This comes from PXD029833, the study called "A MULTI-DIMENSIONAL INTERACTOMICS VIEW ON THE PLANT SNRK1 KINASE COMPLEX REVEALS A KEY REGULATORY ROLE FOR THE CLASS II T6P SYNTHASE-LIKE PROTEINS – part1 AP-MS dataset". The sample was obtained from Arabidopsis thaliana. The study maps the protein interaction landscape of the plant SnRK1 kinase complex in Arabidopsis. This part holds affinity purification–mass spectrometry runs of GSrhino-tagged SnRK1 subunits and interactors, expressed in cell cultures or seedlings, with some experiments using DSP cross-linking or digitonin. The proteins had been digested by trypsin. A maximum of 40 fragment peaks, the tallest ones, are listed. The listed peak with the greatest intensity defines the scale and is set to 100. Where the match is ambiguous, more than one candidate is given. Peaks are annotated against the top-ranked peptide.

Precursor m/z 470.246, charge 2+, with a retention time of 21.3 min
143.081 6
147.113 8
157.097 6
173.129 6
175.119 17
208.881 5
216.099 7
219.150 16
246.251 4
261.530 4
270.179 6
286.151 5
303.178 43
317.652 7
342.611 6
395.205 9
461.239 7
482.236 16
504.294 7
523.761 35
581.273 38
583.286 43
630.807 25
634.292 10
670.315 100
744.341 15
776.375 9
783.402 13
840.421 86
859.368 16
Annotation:
175.119  y1 +R
395.205  y3 +GY
482.236  y4 +S
583.286  y5 +T
670.315  y6 +S
783.402  y7 +L
840.421  y8 +G
157.097  b2 +VG
270.179  b3 +L
461.239  p-H2O^2
Candidate: VGLSTSGYR
Assignment confidence: 99%
Molecular formula: C40H66N12O14
Cleavages seen: 7 of 8
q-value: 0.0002
Protein: Tonneau 1b (Q8LGF8)
Position in protein: 198-206
Organism: Arabidopsis thaliana